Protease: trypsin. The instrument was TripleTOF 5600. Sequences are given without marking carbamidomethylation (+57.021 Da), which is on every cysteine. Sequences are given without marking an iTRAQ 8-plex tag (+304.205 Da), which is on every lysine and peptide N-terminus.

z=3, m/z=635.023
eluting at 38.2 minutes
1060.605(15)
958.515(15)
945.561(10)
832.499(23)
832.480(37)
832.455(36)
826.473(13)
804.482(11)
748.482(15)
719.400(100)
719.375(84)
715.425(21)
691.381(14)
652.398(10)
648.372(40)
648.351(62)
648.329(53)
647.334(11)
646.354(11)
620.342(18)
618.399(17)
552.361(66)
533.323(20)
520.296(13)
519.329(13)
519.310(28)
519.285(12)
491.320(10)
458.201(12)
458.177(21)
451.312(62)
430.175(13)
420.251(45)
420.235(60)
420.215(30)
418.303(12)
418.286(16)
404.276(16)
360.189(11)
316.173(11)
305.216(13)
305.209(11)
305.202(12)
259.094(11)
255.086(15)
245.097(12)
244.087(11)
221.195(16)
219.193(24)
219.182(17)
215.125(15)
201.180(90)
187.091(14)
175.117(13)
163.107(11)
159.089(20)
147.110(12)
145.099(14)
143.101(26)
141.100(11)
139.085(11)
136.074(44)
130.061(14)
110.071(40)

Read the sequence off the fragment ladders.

Neutral precursor mass: 1902.047 Da, from m/z 635.023 at charge 3+.

Series: y; read from: C-terminus; start: water plus a proton (19.018):
y1 451.312: +432.294 = K(+304.21)
y2 552.361: +101.049 = T
y3 715.425: +163.064 = Y
y5 958.515: +243.090 = a gap that fits D + Q, or E + N, or G + W (order open)
From: last y ion; to: whole peptide (MH+); difference: 944.54 = an open gap

Stepping through the b ions from the N-terminus, beginning from a proton (1.007):
b1 420.235: +419.228 = D with the terminal +304.21
b2 519.310: +99.075 = V
b3 648.351: +129.041 = E
b4 719.400: +71.049 = A
b5 832.480: +113.080 = L/I
b6 945.561: +113.081 = L/I

The steps fix DVEALL[gap 243.090]YTK, where a mass stands for residues that they leave open. Leu and Ile weigh the same, so both are written L.

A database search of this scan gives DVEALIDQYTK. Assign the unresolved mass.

The gap of 243.090 is DQ, calculated 243.086.
Calculated mass 1902.056 Da; observed 1902.047 Da.

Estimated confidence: 0.99
Matched peaks: immonium Y (136.074), b1 (420.235), y1 (451.312), a2 (491.320), b2 (519.310), y2 (552.361), b3 (648.351), y3 (715.425), b4 (719.400), a5 (804.482), y4-NH3 (826.473), b5 (832.480), b6 (945.561), y5 (958.515)